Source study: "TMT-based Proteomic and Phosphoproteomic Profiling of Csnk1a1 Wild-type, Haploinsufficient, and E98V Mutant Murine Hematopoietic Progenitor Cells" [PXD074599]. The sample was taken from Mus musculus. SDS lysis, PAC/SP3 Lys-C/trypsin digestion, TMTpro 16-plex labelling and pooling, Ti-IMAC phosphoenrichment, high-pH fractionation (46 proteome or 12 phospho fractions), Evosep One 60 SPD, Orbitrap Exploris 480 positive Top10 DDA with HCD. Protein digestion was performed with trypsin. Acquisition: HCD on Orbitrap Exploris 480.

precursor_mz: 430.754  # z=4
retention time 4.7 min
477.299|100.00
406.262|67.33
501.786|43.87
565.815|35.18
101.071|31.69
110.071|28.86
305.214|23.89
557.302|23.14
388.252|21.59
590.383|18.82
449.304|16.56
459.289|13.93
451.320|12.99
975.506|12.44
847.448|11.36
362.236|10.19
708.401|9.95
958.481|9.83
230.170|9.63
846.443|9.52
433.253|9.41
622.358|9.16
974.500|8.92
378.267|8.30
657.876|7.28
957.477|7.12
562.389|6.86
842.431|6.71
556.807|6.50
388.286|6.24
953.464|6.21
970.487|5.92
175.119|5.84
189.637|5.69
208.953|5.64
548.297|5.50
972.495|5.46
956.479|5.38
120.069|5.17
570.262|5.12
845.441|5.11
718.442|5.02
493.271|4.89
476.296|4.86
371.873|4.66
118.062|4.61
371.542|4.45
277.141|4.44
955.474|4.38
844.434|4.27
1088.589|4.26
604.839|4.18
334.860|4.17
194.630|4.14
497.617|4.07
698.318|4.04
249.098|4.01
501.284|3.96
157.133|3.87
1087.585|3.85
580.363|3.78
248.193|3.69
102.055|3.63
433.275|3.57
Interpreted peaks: 451.32 y1, 580.36 y2, 433.25 y4++, 501.79 y5++, 334.86 y5+++, 565.82 y6++, 622.36 y7++, 657.88 y8++, 406.26 b1, 477.30 b2, 590.38 b3, 718.44 b4, 493.27 y5-NH3++, 556.81 y6-H2O++, 557.30 y6-NH3++, 459.29 b2-H2O, 378.27 a1, 449.30 a2, 562.39 a3, 101.07 imm(Q), 102.06 imm(E), 110.07 imm(H), 305.21 cleaved tag
Peptide: (tmtpro)-TALQHREEK(tmtpro)
Match probability: 99%
Mods: a TMTpro tag on the N-terminus and a TMTpro tag on K9; Bond coverage: 7 of 8; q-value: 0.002; From protein: Phospholipid-transporting ATPase IF (Atp11b, Q6DFW5); Protein positions: 651-659; Precursor neutral mass: 1718.987 Da; Residues whose order the peaks leave open: R6-E7